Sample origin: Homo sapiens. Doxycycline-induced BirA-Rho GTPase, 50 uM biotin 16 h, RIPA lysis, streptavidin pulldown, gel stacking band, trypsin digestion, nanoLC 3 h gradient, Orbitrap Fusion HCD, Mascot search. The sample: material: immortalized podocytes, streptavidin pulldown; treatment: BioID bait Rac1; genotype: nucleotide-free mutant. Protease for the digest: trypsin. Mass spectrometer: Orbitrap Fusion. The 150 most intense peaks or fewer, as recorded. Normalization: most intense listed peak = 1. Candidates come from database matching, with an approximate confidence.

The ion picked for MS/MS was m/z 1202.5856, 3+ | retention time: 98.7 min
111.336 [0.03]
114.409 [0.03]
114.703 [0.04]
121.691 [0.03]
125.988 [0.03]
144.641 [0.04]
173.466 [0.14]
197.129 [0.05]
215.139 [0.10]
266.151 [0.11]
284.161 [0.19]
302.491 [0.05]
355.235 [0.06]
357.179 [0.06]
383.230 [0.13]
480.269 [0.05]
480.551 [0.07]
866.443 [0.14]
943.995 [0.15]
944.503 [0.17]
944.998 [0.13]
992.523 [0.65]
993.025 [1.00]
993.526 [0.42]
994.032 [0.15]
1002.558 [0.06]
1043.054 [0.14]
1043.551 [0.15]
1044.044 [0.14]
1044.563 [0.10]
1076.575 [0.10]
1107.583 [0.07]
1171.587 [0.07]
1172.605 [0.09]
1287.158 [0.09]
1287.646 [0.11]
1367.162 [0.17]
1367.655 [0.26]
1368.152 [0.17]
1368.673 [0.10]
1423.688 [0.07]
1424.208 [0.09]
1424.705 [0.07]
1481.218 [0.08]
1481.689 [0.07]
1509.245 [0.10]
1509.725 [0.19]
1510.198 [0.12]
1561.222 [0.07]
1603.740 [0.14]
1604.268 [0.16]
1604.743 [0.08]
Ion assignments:
993.025: y17++ isotope
992.523: y17++
993.526: y17++ 2nd isotope
1367.655: y23++ isotope
284.161: b3-H2O
1367.162: y23++
944.503: y16++ isotope
1368.152: y23++ 2nd isotope
943.995: y16++
1043.551: y18++ isotope
994.032: y17++ 3rd isotope
1043.054: y18++
1044.044: y18++ 2nd isotope
866.443: y7
383.230: b4-H2O
944.998: y16++ 2nd isotope
1509.245: y26++
215.139: b2
1076.575: y9
1171.587: y20++
1423.688: y24++
197.129: b2-H2O
Candidate: ITSVSTGNLC[Carboxymethyl]TEEQTPPPRPEAYPIPTQTYTR (0.90)
PTMs: carboxymethylation on C10
Chemical formula: C156H245N41O55S
Bonds covered: 10 of 31
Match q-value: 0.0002
Protein match: Afadin (AFDN, P55196)
Residues: 1197-1228
Observed mass: 3604.735 Da
Order taken from the database: I1-T2, S3-T6, G7-N8, C10-E12, E13-Q14, P17-Y23, P24-I25, P26-R32